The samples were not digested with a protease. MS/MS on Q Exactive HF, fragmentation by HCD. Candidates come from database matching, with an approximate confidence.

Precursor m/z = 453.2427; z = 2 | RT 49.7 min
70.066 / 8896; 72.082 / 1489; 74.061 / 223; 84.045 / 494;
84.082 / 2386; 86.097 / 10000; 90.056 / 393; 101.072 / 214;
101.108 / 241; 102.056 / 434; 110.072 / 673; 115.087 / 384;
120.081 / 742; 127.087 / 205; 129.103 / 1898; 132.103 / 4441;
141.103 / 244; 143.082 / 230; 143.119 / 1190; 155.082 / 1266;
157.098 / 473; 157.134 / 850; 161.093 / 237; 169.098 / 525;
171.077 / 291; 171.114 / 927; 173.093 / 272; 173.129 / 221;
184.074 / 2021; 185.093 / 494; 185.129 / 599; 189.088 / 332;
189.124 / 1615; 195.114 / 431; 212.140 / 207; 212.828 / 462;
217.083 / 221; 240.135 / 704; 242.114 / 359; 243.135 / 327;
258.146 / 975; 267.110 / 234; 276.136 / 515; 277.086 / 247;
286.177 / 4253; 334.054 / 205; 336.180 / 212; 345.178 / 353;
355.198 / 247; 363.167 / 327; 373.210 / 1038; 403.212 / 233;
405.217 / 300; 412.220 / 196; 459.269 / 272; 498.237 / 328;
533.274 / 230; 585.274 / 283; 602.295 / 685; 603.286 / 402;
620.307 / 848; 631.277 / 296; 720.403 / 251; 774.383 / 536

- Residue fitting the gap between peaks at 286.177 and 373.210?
  Gap: 87.033 | Match: serine (S) | Residue mass: 87.032

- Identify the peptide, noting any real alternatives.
  * KEFQSPGL (99%)

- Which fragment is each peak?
  - 132.10: y1
- 189.12: y2
- 286.18: y3
- 373.21: y4
- 258.15: b2
- 405.22: b3
- 533.27: b4
- 620.31: b5
- 774.38: b7
- 171.11: y2-H2O
- 355.20: y4-H2O
- 240.14: b2-H2O
- 602.30: b5-H2O
- 603.29: b5-NH3
- 101.11: a1
- 127.09: int. PG-CO
- 155.08: int. PG
- 157.10: int. SP-CO
- 185.09: int. SP
- 242.11: int. SPG
- 276.14: int. FQ
- 363.17: int. FQS
- 70.07: imm. P
- 84.05: imm. E-H2O
- 84.08: imm. K-NH3
- 86.10: imm. L/I
- 101.07: imm. Q
- 102.06: imm. E
- 120.08: imm. F

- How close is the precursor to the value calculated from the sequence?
  A theoretical m/z of 453.2400 puts the error at +6.0 ppm.